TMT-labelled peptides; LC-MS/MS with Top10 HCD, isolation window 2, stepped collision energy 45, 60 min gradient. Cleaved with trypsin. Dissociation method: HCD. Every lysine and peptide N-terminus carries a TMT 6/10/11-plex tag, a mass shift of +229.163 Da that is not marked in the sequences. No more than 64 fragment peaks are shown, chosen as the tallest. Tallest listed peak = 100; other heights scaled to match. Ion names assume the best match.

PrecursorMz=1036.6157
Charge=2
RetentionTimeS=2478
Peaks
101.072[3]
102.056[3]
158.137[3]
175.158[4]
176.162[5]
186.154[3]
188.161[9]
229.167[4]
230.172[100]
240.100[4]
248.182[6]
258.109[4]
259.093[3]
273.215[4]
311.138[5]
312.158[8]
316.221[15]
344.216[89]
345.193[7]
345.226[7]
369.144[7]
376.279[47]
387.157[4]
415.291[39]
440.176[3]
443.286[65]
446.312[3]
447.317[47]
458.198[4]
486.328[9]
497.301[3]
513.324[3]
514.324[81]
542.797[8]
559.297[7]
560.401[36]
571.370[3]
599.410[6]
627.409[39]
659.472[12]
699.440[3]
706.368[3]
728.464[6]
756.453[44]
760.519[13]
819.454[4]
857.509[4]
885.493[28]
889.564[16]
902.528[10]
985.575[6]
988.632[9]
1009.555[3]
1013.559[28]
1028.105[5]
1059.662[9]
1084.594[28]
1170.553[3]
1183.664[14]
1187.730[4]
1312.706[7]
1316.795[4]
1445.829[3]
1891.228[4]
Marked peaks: 376.279 = y1 +K; 447.317 = y2 +A; 560.401 = y3 +L; 659.472 = y4 +V; 760.519 = y5 +T; 889.564 = y6 +E; 988.632 = y7 +V; 1059.662 = y8 +A; 1187.730 = y9 +Q; 1445.829 = y11 +EE; 344.216 = b1 +N; 443.286 = b2 +V; 514.324 = b3 +A; 627.409 = b4 +L; 756.453 = b5 +E; 885.493 = b6 +E; 1013.559 = b7 +Q; 1084.594 = b8 +A; 1183.664 = b9 +V; 1312.706 = b10 +E; 497.301 = b3-NH3; 316.221 = a1; 415.291 = a2; 486.328 = a3; 599.410 = a4; 1028.105 = precursor-NH3^2+; 240.100 = internal EQ-H2O; 258.109 = internal EQ; 259.093 = internal EE; 369.144 = internal EEQ-H2O; 387.157 = internal EEQ; 101.072 = Imm-Q; 102.056 = Imm-E; 230.172 = cleaved tag
Interpretation: NVALEEQAVETVLAK
Confidence: 99%
Modifications: only the fixed ones
Chemical formula: C86[13C]8H160N20[15N]2O29
Calculated mass: 2071.1931 Da
Error: +11.5 ppm
Intensity explained: 85%
Bond coverage: 14 of 14
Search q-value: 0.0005
Stretches of unproven order: none